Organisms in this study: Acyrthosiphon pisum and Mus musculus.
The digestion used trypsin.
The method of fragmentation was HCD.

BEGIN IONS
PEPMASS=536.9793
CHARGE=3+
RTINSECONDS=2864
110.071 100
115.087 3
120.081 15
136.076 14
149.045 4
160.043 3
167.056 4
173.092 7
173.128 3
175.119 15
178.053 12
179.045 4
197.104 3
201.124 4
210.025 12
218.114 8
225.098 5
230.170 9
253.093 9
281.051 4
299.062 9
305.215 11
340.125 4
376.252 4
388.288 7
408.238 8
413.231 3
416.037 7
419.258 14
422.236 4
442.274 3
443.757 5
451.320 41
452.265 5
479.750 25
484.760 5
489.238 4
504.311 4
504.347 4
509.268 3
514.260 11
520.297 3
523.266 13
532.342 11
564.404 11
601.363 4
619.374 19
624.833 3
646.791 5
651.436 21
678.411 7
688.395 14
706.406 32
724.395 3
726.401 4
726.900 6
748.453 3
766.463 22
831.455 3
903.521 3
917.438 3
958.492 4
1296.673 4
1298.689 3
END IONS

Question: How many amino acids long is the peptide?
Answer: 9 residues.

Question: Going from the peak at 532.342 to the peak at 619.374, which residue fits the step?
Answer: The gap is 87.032, which matches serine (S), residue mass 87.032.

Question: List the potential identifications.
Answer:
#1 (tmtpro)-NLSSHDSIK(tmtpro) - high, 99%

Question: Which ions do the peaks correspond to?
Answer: y1 (451.32), y2 (564.40), y3 (651.44), y4 (766.46), y5 (903.52), y5++ (452.27), b1 (419.26), b2 (532.34), b3 (619.37), b4 (706.41), b5++ (422.24), b6 (958.49), b6++ (479.75), b7++ (523.27), y4-H2O (748.45), b3-H2O (601.36), b4-H2O (688.40), b5-H2O++ (413.23), b7-H2O++ (514.26), a2 (504.35), a4 (678.41), int. LS-CO (173.13), int. SH-CO (197.10), int. LS (201.12), int. SH (225.10), int. HD (253.09), int. SHD (340.13), H immonium (110.07), intact tag (305.22)

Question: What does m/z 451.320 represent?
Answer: The peak at m/z 451.320 comes from y1, that is, the last residue (K), charge 1+.

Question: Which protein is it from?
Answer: Catenin delta-1 (Ctnnd1, P30999, Mus musculus), residues 478 to 486; number of other genes with the same peptide: 2.

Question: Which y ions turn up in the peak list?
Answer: y1, y2, y3, y4 and y5.